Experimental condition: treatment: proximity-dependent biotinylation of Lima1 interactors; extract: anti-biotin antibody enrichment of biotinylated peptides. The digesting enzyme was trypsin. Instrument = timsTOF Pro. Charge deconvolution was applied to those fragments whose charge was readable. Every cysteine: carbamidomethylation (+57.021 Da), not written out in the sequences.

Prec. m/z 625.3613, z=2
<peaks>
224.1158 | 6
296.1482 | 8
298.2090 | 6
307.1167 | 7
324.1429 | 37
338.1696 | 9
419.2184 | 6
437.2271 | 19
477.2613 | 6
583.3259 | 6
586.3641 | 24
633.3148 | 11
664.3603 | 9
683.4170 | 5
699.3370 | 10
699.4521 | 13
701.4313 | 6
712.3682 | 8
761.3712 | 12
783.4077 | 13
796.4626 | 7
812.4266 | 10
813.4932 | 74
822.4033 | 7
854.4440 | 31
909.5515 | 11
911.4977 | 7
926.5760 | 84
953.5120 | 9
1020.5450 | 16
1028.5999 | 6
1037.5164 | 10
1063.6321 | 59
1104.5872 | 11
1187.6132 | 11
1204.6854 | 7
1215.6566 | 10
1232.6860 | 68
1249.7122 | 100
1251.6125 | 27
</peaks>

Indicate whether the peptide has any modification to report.
None.

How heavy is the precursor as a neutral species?
From (m/z − 1.00728) × 2 we get 1248.708 Da.

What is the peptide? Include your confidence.
WHLNLSVRPK - 99%

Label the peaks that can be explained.
586.3641  y5
699.4521  y6
813.4932  y7
926.5760  y8
1063.6321  y9
324.1429  b2
437.2271  b3
664.3603  b5
796.4626  y7-NH3
909.5515  y8-NH3
419.2184  b3-H2O
296.1482  a2
1249.7122  p